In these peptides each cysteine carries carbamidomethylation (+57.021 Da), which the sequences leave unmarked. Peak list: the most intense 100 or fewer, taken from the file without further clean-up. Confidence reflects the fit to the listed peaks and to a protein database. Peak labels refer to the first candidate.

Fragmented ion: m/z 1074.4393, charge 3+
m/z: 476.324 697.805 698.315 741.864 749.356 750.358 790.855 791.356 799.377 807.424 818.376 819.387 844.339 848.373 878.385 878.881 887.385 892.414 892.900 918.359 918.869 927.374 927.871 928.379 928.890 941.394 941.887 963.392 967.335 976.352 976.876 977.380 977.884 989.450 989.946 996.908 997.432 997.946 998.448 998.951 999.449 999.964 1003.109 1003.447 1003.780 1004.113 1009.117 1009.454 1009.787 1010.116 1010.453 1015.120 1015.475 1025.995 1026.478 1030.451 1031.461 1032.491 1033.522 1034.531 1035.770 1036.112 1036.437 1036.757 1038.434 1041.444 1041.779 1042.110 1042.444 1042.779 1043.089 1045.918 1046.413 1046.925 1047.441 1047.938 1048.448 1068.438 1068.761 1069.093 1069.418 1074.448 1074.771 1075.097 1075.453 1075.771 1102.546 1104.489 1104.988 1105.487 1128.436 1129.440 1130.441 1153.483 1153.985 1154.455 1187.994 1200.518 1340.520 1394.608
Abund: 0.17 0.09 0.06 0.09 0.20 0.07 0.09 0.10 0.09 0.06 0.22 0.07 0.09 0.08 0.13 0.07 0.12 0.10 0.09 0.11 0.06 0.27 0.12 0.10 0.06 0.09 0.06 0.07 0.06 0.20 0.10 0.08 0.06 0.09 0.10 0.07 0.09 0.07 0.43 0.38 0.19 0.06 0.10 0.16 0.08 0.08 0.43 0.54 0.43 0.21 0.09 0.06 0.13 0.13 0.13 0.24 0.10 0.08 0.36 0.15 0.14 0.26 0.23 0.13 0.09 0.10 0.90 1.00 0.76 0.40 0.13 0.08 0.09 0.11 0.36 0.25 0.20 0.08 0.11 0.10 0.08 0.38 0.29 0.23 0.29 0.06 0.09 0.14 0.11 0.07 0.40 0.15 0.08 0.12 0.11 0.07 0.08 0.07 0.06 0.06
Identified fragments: 476.324 [y3 +K[Label:2H(4)]YR[Label:13C(6)]]; 807.424 [y6 +SED]; 1033.522 [y8 +PE]; 1200.518 [y9 +S[Phospho]]; 1394.608 [y11 +GH]; 697.805 [y11^2+]; 790.855 [y13^2+ +SV]; 848.373 [y14^2+ +D]; 941.394 [y16^2+ +AD]; 1047.441 [y18^2+ +PD]; 1153.483 [y20^2+ +PD]; 749.356 [b7]; 1128.436 [b10 +S[Phospho]PD]; 1340.520 [b12 +PD]; 1102.546 [y9-H3PO4]; 741.864 [y13-H3PO4^2+]; 799.377 [y14-H3PO4^2+]; 892.414 [y16-H3PO4^2+]; 998.448 [y18-H3PO4^2+]; 1038.434 [y18-H2O^2+]; 1104.489 [y20-H3PO4^2+]; 1187.994 [y21-H3PO4^2+]; 818.376 [b8-H3PO4]; 1030.451 [b10-H3PO4]; 1045.918 [b20-H3PO4^2+]; 1041.779 [prec-H3PO4^3+]; 1068.438 [prec-H2O^3+]; 750.358 [b7 isotope]; 791.356 [y13^2+ isotope]; 998.951 [y18-H3PO4^2+ isotope]; 999.449 [y18-H3PO4^2+ 2nd isotope]; 1031.461 [b10-H3PO4 isotope]; 1034.531 [y8 isotope]; 1042.110 [prec-H3PO4^3+ isotope]; 1042.444 [prec-H3PO4^3+ 2nd isotope]; 1042.779 [prec-H3PO4^3+ 3rd isotope]; 1046.413 [b20-H3PO4^2+ isotope]; 1047.938 [y18^2+ isotope]; 1048.448 [y18^2+ 2nd isotope]; 1104.988 [y20-H3PO4^2+ isotope]; 1105.487 [y20-H3PO4^2+ 2nd isotope]; 1129.440 [b10 isotope]; 1130.441 [b10 2nd isotope]; 1153.985 [y20^2+ isotope]
Suggested sequence: K[Label:2H(4)]GLNGCDS[Phospho]PDPDADDSVGHS[Phospho]PESEDK[Label:2H(4)]YR[Label:13C(6)] [99%]
Modified residues: a SILAC label on K1, phosphorylation on S8, phosphorylation on S20, a SILAC label on K26 and a heavy SILAC label on R28 | Formula: C117[13C]6H181[2H]8N37O58P2S | Calculated mass: 3220.2877 Da | Intensity explained: 54% | Cleavages seen: 11 of 27 | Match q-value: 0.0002 | Protein match: Myocyte-specific enhancer factor 2C (MEF2C, Q06413) | Position in protein: 91-118

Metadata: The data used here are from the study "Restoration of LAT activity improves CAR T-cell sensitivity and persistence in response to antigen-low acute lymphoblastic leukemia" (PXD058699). The analysed material came from Homo sapiens. The sample: strain: Jurkat (CD22BBz CAR clone) co-incubated with NALM6; material: cells; time: 15 min co-incubation; extract: phosphopeptides (TiO2 and Fe-NTA enrichment); fraction: high pH fraction 6. Digestion: trypsin. Note that the data were acquired on Q Exactive HF-X with HCD fragmentation.